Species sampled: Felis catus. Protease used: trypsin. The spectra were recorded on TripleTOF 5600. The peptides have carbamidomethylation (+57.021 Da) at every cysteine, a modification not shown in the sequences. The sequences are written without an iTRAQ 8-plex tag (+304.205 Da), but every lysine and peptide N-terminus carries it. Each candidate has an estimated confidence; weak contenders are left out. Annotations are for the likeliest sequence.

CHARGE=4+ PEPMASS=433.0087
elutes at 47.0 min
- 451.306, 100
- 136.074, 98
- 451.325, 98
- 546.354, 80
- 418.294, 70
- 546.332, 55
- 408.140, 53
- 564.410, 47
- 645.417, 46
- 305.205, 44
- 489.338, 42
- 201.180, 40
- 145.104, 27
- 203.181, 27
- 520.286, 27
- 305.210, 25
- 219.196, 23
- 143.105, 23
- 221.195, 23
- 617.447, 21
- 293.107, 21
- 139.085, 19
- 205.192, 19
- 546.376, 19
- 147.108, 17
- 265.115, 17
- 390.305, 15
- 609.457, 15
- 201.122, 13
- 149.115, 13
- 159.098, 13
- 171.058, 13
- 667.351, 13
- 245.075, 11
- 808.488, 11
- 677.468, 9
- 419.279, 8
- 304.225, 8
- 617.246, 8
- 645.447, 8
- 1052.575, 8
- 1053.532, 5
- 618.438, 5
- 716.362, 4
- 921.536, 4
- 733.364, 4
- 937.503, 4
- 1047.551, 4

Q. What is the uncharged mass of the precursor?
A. M = (m/z − 1.00728) × 4 = 1728.006 Da.

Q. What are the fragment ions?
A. 136.07 imm Y, 390.31 a1, 408.14 int. YED, 418.29 b1, 451.33 y1, 489.34 b2, 546.35 b3, 564.41 y2, 645.42 b4, 808.49 b5, 1052.58 b7

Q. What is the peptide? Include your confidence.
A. IAGVYEDLLK
P(correct): 99%